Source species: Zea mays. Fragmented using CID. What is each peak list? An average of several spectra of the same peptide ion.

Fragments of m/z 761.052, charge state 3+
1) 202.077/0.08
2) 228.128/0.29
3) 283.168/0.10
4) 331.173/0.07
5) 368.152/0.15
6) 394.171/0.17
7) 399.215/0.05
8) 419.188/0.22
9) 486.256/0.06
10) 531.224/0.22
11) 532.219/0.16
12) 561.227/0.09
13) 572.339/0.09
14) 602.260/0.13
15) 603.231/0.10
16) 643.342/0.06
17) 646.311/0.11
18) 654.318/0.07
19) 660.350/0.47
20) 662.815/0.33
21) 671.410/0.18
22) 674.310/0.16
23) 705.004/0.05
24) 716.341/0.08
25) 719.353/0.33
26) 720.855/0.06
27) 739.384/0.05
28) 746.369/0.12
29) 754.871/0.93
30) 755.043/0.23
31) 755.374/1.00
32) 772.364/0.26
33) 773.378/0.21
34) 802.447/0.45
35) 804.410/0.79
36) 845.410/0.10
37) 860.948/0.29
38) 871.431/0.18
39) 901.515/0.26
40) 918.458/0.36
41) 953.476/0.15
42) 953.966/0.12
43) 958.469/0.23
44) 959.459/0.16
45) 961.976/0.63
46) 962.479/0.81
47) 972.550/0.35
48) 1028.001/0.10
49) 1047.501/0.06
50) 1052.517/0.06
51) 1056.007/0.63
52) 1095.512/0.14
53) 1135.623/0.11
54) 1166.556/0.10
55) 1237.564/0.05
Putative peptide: GLGMSDLVALSAAHSVGLAHC(+57.02)SK
ID confidence: 0.99
Elemental formula: C96H161N29O31S2 | Explained intensity: 72% | Backbone bonds with an ion: 17 of 22 | Order not shown by the fragments: G1-L2, S11-A12, G17-L18, C21-K23
Annotated peaks: b3 at 228.13 | y3 at 394.17 | int(DLVA) at 399.22 | y4 at 531.22 | b6 at 561.23 | y5 at 602.26 | a7 at 646.31 | y13²⁺ at 662.82 | b7 at 674.31 | y14²⁺ at 719.35 | b16-H2O²⁺ at 746.37 | y15²⁺ at 754.87 | precursor-H2O³⁺ at 755.04 | b16²⁺ at 755.37 | y7 at 772.36 | b8 at 773.38 | y16²⁺ at 804.41 | y17²⁺ at 860.95 | y8 at 871.43 | y18²⁺ at 918.46 | y19-NH3²⁺ at 953.48 | y19-NH3²⁺ iso1 at 953.97 | y9 at 958.47 | y9 iso1 at 959.46 | y19²⁺ at 961.98 | y19²⁺ iso1 at 962.48 | y21-NH3²⁺ at 1047.50 | y21²⁺ at 1056.01 | y10 at 1095.51 | y11 at 1166.56